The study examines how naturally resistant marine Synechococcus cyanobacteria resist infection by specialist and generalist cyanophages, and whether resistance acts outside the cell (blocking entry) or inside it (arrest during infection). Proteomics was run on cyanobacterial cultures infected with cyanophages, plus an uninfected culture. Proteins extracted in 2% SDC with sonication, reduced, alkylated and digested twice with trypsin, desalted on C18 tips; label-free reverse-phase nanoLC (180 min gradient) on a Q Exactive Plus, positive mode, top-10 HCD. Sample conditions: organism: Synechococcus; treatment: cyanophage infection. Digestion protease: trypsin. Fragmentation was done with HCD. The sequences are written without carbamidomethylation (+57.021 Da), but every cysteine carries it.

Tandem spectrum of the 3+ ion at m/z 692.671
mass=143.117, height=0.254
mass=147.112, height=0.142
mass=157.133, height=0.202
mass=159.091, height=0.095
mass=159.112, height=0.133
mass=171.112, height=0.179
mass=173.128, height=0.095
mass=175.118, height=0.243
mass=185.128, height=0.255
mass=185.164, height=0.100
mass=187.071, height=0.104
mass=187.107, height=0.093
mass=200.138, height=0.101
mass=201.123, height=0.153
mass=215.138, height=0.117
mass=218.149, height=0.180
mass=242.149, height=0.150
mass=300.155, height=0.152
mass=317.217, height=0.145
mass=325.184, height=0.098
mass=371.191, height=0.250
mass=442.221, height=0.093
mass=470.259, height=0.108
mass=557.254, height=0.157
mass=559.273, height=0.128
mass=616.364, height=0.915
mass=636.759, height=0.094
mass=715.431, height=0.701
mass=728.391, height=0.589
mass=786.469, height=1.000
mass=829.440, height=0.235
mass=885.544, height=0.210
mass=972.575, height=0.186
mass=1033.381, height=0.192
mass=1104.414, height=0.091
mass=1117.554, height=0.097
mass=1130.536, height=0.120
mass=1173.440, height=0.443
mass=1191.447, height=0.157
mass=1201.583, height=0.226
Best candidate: AGLEAN(+0.98)GGSCDASVAVGELVAK (fairly high)
PTMs: deamidation on N6
Theoretical neutral mass: 2074.9841 Da
Intensity explained: 68%
Precursor neutral mass: 2074.991 Da
Assignments: 147.112 [y1], 218.149 [y2], 317.217 [y3], 159.112 [y3++], 616.364 [y6], 715.431 [y7], 786.469 [y8], 885.544 [y9], 972.575 [y10], 242.149 [b3], 371.191 [b4], 557.254 [b6], 1033.381 [b11], 1104.414 [b12], 1191.447 [b13], 200.138 [y2-H2O], 201.123 [y2-NH3], 1173.440 [b13-H2O], 143.117 [internal GL-CO], 171.112 [internal GL], 187.071 [internal AN(+0.98)], 187.107 [internal SV], 300.155 [internal GLE]